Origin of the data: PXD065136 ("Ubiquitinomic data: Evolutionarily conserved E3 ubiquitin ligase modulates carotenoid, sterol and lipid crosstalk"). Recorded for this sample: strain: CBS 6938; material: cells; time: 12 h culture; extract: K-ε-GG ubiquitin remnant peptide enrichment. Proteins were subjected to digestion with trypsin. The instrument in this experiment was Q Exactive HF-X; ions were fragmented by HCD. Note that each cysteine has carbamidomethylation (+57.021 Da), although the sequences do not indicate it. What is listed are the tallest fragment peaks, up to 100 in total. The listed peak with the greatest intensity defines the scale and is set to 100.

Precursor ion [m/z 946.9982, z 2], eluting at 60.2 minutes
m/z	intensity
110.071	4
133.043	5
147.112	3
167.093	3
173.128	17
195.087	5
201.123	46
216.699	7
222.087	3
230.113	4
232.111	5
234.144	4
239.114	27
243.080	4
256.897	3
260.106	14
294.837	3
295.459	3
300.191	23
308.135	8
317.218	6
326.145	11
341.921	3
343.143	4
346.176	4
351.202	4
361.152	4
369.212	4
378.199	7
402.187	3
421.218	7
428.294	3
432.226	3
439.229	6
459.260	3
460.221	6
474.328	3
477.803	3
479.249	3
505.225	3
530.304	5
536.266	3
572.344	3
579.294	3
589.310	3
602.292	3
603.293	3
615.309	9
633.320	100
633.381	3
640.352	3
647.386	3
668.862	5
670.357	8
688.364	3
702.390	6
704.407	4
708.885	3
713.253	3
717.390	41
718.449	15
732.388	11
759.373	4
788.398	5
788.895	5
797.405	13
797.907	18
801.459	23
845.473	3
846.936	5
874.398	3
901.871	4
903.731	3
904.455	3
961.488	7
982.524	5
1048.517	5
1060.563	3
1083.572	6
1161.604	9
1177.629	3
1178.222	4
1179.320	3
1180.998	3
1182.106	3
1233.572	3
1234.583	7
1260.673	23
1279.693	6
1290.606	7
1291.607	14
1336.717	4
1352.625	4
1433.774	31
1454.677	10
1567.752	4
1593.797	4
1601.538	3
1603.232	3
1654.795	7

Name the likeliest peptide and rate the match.
TVVCPGPVTHLVPGTGSSK (99%)

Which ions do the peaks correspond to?
633.32 y_7 | 201.12 b_2 | 717.39 y_15^2 | 1433.77 y_15 | 239.11 int TH | 1260.67 b_12 | 300.19 b_3 | 797.91 y_16^2 M+1 | 173.13 a_2 | 260.11 int VC | 797.41 y_16^2 | 732.39 y_8 | 1161.60 b_11 | 615.31 y_7-H2O | 670.36 b_13-H2O^2 | 378.20 y_4 | 460.22 b_4 | 1083.57 y_11 | 1279.69 y_13 | 133.04 imm. C(cam) | 232.11 int VC-CO | 668.86 y_14^2 | 788.90 y_16-NH3^2 | 846.94 y_17^2 | 982.52 y_10 | 1048.52 b_10 | 788.40 y_16-H2O^2 | 351.20 int PGPV | 234.14 y_2 | 110.07 imm. H | 1336.72 y_14 | 1593.80 y_16 | 536.27 y_6 | 479.25 y_5 | 589.31 int PGPVTH | 845.47 y_9 | 708.89 y_15-NH3^2 | 432.23 a_4 | 640.35 y_13^2 | 647.39 int PVTHLV | 147.11 y_1